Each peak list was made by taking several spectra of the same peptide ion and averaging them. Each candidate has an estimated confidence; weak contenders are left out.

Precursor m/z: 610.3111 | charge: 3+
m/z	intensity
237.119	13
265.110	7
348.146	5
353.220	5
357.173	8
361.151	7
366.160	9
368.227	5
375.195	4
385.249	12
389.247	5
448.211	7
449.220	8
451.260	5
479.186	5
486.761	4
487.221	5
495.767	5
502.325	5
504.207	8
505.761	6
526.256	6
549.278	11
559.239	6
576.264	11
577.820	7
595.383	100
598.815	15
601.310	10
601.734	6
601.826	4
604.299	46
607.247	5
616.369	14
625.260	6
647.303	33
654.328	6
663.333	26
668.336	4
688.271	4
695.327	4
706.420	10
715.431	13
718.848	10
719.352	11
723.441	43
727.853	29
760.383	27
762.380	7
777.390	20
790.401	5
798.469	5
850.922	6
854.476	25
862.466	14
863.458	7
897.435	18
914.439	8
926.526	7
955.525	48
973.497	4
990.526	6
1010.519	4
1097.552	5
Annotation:
- precursor-H2O^3, 604.299
- y6, 647.303
- y13^2, 727.853
- y7, 760.383
- y12^2, 663.333
- y14^2, 777.390
- y8, 897.435
- y11^2, 598.815
- y13-NH3^2, 719.352
- y10^2, 549.278
- y5, 576.264
- y13-H2O^2, 718.848
- y8^2, 449.220
- b8-H2O, 914.439
- y4, 448.211
- y15^2, 850.922
- y5-NH3, 559.239
- y9^2, 505.761
- y12-H2O^2, 654.328
- b9-H2O^2, 526.256
- b4-NH3, 487.221
- internal SLHL, 451.260
- y10, 1097.552
- b3, 375.195
- y9, 1010.519
Leading candidate: QFVEEVSLHLAQGESR
ID confidence: confident
Modified residues: none | Intensity explained: 42% | Bond coverage: 12 of 15 | Residues the ladder does not order: G13-R16

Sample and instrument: The origin of the sample is Zea mays. The peptide ions were fragmented by CID.